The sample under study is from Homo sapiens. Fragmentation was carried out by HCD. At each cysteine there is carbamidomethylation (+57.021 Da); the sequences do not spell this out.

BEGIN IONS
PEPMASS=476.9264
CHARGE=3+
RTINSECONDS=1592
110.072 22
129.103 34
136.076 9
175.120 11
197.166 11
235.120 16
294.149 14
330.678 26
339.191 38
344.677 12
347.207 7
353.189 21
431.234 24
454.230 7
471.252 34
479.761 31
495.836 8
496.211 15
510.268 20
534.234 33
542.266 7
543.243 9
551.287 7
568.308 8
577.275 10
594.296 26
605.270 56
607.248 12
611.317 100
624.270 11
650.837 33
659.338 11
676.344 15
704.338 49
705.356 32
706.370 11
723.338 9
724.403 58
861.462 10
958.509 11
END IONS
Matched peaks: 175.120 [y1] | 347.207 [y3] | 510.268 [y4] | 611.317 [y5] | 724.403 [y6] | 861.462 [y7] | 431.234 [y7^2] | 958.509 [y8] | 479.761 [y8^2] | 594.296 [y10^2] | 650.837 [y11^2] | 471.252 [b4] | 568.308 [b5] | 353.189 [b6^2] | 454.230 [b4-NH3] | 551.287 [b5-NH3] | 344.677 [b6-NH3^2] | 235.120 [int PH] | 110.072 [immonium H] | 136.076 [immonium Y]
Likeliest peptide: KIDNPHITYTAR (99%)
Elemental formula: C63H101N19O19
Precursor mass error: +3.7 ppm
Cleavages seen: 9 of 11
Protein: Leucine-rich repeat neuronal protein 1 (LRRN1, Q6UXK5)
Protein positions: 562-573
Taxon: Homo sapiens
Measured neutral mass: 1427.757 Da